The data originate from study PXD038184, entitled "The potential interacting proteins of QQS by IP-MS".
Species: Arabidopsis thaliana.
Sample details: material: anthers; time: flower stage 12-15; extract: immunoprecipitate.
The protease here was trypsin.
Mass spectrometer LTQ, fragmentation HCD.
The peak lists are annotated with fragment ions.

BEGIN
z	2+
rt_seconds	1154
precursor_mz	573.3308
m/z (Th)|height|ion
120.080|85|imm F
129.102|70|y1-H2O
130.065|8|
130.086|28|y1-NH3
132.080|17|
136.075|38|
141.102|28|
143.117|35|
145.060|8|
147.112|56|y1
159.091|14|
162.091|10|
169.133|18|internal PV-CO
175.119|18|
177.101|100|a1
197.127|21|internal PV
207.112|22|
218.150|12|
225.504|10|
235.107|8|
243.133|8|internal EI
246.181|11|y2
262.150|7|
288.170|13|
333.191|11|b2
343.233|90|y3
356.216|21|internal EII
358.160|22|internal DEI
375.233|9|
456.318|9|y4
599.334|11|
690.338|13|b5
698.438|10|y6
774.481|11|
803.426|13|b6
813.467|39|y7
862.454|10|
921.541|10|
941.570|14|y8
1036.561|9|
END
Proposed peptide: (cam)-FKDEIIPVK
How sure: 85%
Runners-up: nothing close
Formula: C54H88N12O15
Calculated mass: 1144.6492 Da
Matched intensity: 67%
Bond coverage: 7 of 8
Taxon: Arabidopsis thaliana
Stretches of unproven order: E4-I5